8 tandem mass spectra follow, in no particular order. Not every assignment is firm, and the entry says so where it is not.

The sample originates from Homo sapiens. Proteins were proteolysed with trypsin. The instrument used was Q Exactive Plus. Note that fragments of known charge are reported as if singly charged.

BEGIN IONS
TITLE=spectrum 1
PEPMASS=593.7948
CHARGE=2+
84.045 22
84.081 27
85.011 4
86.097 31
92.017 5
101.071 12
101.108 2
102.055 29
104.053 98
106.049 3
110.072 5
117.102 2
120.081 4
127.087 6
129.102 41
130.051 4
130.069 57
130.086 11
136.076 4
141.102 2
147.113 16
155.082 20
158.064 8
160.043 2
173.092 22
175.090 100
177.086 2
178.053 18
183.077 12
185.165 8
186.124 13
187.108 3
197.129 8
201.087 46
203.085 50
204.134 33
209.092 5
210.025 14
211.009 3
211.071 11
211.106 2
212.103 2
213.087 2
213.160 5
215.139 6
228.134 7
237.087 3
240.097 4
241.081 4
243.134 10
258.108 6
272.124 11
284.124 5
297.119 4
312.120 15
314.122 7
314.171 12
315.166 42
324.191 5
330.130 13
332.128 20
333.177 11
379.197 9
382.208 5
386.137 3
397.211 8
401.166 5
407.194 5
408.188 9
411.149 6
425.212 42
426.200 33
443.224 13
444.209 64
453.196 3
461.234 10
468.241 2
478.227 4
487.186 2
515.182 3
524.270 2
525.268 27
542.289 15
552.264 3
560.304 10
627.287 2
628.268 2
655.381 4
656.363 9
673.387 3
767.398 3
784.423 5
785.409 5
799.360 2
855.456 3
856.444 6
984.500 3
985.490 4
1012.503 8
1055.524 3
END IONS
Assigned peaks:
mz,ion
84.045,imm E-H2O
84.081,imm K-NH3
86.097,imm L/I
101.071,imm Q
101.108,imm K
102.055,imm E
104.053,imm M
129.102,y1-H2O
130.086,y1-NH3
147.113,y1
155.082,internal AE(-18.01)-CO
173.092,internal AE-CO
175.090,a2
183.077,internal AE(-18.01)
185.165,internal LV-CO
186.124,y2-H2O
187.108,y2-NH3
201.087,internal AE
203.085,b2
204.134,y2
213.160,internal LV
228.134,internal VQ
240.097,internal QE-H2O
258.108,internal QE
272.124,internal AEA
312.120,internal EAE(-18.01)
315.166,y3-H2O
324.191,internal E(-18.01)LV
332.128,b3
333.177,y3
443.224,y4-H2O
444.209,y4-NH3
461.234,y4
542.289,y5-H2O
560.304,y5
627.287,b6
655.381,y6-H2O
656.363,y6-NH3
673.387,y6
767.398,y7-NH3
784.423,y7
855.456,y8
984.500,y9
Best match: MAEAE(-18.01)LVQEGK [0.70]; MAEAELVQE(-18.01)GK [0.10]
These differ only in where the modification sits.

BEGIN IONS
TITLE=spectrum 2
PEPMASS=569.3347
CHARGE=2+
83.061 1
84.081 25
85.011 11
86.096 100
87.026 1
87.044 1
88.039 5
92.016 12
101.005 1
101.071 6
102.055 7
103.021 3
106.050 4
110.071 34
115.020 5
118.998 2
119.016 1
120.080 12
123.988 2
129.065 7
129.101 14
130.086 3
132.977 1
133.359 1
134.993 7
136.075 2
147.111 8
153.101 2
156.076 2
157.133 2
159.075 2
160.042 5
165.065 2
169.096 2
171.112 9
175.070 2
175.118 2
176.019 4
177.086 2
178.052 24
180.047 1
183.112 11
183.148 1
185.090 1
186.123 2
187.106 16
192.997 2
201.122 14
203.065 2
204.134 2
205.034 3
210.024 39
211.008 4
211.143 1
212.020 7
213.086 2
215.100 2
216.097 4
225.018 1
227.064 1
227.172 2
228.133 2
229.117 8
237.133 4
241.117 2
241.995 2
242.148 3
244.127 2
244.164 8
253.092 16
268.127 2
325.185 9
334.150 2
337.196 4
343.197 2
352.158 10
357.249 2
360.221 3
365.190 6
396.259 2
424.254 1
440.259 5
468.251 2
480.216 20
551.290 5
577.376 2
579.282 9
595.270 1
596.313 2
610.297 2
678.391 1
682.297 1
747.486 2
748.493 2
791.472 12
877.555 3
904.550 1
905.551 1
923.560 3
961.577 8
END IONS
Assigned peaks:
mz,ion
86.096,imm L/I
88.039,a1
106.050,y1
159.075,y2-H2O
177.086,y2
187.106,a2
215.100,b2
216.097,y3-H2O
242.148,internal LGA
440.259,a4
468.251,b4
577.376,internal PRPIL
678.391,b6
791.472,b7
904.550,b8
905.551,y9-H2O
923.560,y9
961.577,b9
Best match: DVPRPILLGAS [0.80]

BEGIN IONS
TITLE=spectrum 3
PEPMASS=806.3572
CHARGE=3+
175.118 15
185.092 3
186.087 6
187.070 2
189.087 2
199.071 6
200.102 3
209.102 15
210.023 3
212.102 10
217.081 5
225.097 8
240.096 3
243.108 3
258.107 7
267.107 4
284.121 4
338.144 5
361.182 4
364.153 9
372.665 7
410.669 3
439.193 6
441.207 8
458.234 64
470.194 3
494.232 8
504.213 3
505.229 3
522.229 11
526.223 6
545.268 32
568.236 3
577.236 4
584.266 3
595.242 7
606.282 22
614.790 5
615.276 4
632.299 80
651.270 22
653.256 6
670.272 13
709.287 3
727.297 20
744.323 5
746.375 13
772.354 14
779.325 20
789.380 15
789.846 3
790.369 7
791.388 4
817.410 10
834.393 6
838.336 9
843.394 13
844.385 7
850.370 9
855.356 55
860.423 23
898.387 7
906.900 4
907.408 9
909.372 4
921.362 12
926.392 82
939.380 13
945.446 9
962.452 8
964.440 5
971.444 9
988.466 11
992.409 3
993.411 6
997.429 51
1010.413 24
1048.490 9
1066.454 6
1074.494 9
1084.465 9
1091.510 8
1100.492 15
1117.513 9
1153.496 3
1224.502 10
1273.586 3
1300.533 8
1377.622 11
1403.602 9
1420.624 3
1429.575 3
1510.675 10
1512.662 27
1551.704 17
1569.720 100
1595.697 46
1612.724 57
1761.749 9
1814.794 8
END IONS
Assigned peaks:
mz,ion
175.118,y1
185.092,internal SP
186.087,internal GQ
187.070,internal GE
189.087,internal TS
199.071,internal SQ(+0.98)-H2O
200.102,internal QA
209.102,b2
217.081,internal SQ(+0.98)
240.096,internal EQ-H2O
243.108,internal GGQ
258.107,internal EQ
284.121,internal PGE
338.144,b3
361.182,y3
364.153,b8²⁺
439.193,b4
441.207,y4-NH3
458.234,y4
526.223,b5
545.268,y5
595.242,b6-H2O
615.276,y6-NH3
632.299,y6
670.272,b7
709.287,b8-H2O
727.297,b8
772.354,y7-NH3
779.325,b16²⁺
789.380,y7
838.336,b9-NH3
843.394,y8-NH3
855.356,b9
860.423,y8
909.372,b10-NH3
926.392,b10
971.444,y9-NH3
997.429,b11
1066.454,b12-H2O
1084.465,b12
1100.492,y10-NH3
1117.513,y10
1300.533,b14
1403.602,y13-NH3
1420.624,y13
1429.575,b15
Best match: HAETSSGGQAASSQ(+0.98)EQAR(+0.98)SSPGER [0.99]
Modifications: deamidation on Q14 and citrullination on R18 | Mass error: +0.4 ppm | Explained intensity: 52% | Source protein: Filaggrin (FLG, P20930) | Position in protein: 1657-1680

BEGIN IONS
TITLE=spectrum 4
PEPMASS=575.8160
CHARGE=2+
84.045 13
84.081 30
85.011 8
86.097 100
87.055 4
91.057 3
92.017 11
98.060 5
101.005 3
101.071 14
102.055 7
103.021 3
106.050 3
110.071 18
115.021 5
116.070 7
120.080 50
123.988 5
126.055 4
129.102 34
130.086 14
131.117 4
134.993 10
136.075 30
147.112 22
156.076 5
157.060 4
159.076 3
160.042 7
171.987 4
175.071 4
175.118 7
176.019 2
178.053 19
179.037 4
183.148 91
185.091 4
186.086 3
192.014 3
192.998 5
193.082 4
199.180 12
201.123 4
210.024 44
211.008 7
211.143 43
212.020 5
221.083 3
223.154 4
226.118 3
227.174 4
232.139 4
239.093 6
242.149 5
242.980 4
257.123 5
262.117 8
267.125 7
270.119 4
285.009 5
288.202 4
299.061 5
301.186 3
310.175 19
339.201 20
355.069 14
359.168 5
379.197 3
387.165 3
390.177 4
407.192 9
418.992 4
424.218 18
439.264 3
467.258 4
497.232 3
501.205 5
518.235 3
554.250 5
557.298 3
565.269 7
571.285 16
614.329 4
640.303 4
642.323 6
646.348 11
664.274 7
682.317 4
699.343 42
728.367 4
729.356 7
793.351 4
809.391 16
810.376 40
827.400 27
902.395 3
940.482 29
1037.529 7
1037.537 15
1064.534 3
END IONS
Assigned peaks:
mz,ion
84.045,imm Q-NH3
84.081,imm K-NH3
86.097,imm L/I
87.055,imm N
101.071,imm Q
120.080,imm F
129.102,y1-H2O
130.086,y1-NH3
136.075,imm Y
147.112,y1
183.148,a2
186.086,internal QG
211.143,b2
242.149,internal LQ
257.123,internal QGA
262.117,internal FN
310.175,y2
339.201,internal PLQ
390.177,internal GAFN
407.192,y3-NH3
424.218,y3
467.258,internal PLQGA
571.285,y4
614.329,internal PLQGAF
642.323,y5
682.317,y6-NH3
699.343,y6
810.376,y7-NH3
827.400,y7
940.482,y8
1037.537,y9
Best match: IPLQGAFNYK [0.99]
Modifications: none | Mass error: -0.7 ppm | Explained intensity: 63% | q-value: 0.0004 | Source protein: Prolactin-inducible protein (PIP, P12273) | Position in protein: 76-85 | Cleavage: one end was not made by the enzyme

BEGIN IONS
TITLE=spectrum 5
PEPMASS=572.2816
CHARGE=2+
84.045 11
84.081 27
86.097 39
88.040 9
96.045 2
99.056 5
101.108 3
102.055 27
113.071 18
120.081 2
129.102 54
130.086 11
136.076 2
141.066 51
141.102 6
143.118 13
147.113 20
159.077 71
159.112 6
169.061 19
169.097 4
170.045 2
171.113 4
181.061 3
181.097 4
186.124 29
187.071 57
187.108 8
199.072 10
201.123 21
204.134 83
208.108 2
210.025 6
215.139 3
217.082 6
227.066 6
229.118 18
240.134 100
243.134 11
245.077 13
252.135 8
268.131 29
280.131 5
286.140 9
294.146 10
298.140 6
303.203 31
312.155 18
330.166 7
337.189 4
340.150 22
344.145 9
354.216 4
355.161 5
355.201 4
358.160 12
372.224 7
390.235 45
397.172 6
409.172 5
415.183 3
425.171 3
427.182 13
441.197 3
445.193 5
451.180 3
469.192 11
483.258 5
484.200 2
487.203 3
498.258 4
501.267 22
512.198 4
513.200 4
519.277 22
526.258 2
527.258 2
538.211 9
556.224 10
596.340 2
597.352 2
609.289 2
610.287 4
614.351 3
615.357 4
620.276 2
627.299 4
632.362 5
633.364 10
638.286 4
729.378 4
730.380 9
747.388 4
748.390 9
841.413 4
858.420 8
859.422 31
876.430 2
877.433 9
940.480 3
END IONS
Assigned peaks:
mz,ion
84.045,imm E-H2O
84.081,imm K-NH3
86.097,imm L/I
88.040,a1
101.108,imm K
102.055,imm E
129.102,y1-H2O
130.086,y1-NH3
143.118,internal AV-CO
147.113,y1
159.077,a2
169.061,b2-H2O
171.113,internal AV
186.124,y2-H2O
187.071,b2
187.108,y2-NH3
199.072,internal E(-18.01)D-CO
201.123,internal DL-CO
204.134,y2
215.139,internal LE-CO
217.082,internal ES
227.066,internal E(-18.01)D
229.118,internal DL
243.134,internal LE
268.131,b3-H2O
286.140,b3
303.203,y3
312.155,internal LES-H2O
330.166,internal LES
340.150,internal E(-18.01)DL
358.160,internal DLE
372.224,y4-H2O
390.235,y4
397.172,b4
445.193,internal DLES
469.192,internal E(-18.01)DLE
484.200,a5
501.267,y5-H2O
512.198,b5
519.277,y5
614.351,y6-H2O
632.362,y6
729.378,y7-H2O
747.388,y7
858.420,y8
Best match: DAVE(-18.01)DLESVGK [0.30]; DAVED(-18.01)LESVGK [0.20]; D(-18.01)AVEDLESVGK [0.15]; DAVEDLE(-18.01)SVGK [0.05]
These differ only in where the modification sits.

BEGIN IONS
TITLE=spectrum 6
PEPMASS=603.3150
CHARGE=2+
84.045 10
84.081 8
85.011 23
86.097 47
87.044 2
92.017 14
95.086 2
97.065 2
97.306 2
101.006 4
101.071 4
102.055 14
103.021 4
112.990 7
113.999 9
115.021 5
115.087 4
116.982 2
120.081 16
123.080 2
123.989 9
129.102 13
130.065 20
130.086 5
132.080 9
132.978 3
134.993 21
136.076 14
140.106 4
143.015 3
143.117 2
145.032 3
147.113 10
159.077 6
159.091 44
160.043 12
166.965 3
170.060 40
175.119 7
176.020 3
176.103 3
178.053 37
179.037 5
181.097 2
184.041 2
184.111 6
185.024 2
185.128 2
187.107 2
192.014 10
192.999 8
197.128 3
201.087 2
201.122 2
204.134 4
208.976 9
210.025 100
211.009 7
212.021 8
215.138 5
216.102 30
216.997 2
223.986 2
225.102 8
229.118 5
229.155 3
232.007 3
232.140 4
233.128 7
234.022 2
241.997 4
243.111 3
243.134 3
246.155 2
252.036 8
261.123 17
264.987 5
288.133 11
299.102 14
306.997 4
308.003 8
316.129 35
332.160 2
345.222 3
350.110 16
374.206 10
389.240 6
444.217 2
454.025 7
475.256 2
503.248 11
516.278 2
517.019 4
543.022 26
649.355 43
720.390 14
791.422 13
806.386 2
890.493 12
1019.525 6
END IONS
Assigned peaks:
mz,ion
84.045,imm E-H2O
84.081,imm K-NH3
86.097,imm L/I
102.055,imm E
129.102,y1-H2O
130.086,y1-NH3
136.076,imm Y
147.113,y1
159.091,imm W
288.133,a2
316.129,b2
332.160,internal APY
374.206,internal PYI
389.240,y3
503.248,internal PYIE
649.355,y5
720.390,y6
791.422,y7
890.493,y8
1019.525,y9
Best match: WEVAAPYIEK [0.99]
Modifications: none | Mass error: +2.2 ppm | Explained intensity: 33% | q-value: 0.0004 | Source protein: Histidine ammonia-lyase (HAL, P42357) | Position in protein: 613-622 | Cleavage: one end was not made by the enzyme

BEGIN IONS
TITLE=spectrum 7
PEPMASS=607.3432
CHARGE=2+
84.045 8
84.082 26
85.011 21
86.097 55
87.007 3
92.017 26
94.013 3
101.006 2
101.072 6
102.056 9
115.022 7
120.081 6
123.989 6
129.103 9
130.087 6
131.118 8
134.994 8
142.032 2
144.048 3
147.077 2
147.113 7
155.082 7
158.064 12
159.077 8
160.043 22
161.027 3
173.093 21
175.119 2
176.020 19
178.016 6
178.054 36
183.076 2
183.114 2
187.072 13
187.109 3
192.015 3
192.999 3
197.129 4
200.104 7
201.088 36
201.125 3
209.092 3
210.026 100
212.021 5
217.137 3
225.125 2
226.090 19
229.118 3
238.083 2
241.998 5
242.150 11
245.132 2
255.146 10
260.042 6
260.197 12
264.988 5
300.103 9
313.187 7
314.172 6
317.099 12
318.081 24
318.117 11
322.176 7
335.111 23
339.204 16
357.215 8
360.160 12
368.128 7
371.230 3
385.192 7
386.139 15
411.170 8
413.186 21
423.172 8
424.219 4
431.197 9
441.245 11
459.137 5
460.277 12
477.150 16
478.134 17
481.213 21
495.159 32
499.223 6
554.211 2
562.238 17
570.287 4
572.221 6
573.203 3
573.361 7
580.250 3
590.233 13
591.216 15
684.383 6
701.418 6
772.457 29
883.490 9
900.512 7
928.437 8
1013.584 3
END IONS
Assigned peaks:
mz,ion
84.045,imm E-H2O
84.082,imm K-NH3
86.097,imm L/I
101.072,imm Q
102.056,imm E
129.103,y1-H2O
130.087,y1-NH3
147.113,y1
173.093,a2
183.076,b2-H2O
201.088,b2
260.197,y2
313.187,internal LQA
314.172,b3
371.230,y3-H2O
424.219,b4-H2O
441.245,internal LQAQ
460.277,y4
573.361,y5
701.418,y6
772.457,y7
883.490,y8-NH3
900.512,y8
Best match: AELQAQIAELK [0.99]
Modifications: none | Mass error: +0.4 ppm | Explained intensity: 27% | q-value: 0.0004 | Source protein: Myosin-9 (MYH9, P35579) | Position in protein: 1065-1075 | Cleavage: one end was not made by the enzyme

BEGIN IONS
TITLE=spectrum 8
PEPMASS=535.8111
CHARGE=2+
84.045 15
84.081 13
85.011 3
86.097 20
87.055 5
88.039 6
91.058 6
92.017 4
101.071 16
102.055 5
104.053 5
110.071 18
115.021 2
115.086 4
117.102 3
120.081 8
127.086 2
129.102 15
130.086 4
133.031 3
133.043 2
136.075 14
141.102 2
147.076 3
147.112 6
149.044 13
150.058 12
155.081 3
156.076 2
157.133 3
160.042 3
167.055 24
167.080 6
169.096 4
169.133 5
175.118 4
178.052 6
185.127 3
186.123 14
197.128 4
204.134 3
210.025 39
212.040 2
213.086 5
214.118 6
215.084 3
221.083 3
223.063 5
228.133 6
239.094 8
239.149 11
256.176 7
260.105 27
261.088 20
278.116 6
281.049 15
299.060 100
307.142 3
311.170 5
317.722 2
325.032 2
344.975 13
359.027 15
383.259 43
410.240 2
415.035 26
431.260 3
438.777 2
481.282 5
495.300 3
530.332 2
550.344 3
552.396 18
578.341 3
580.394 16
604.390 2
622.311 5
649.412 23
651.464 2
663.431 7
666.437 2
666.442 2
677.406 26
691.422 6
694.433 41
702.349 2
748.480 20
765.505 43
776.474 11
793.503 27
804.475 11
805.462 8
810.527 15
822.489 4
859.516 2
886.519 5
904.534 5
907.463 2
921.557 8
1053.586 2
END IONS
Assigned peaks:
mz,ion
84.045,imm Q-NH3
84.081,imm K-NH3
87.055,imm N
101.071,imm Q
104.053,imm M
150.058,y1
239.149,b2-NH3
256.176,b2
260.105,y2-H2O
261.088,y2-NH3
278.116,y2
552.396,a5
580.394,b5
666.437,a6
677.406,b6-NH3
694.433,b6
765.505,a7
776.474,b7-NH3
793.503,b7
904.534,b8-NH3
921.557,b8
Best match: VRKPVNVQM [0.99]
Modifications: none | Mass error: +0.9 ppm | Explained intensity: 33% | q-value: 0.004 | Source protein: Protein-glutamine gamma-glutamyltransferase E (TGM3, Q08188) | Position in protein: 607-615 | Cleavage: one end was not made by the enzyme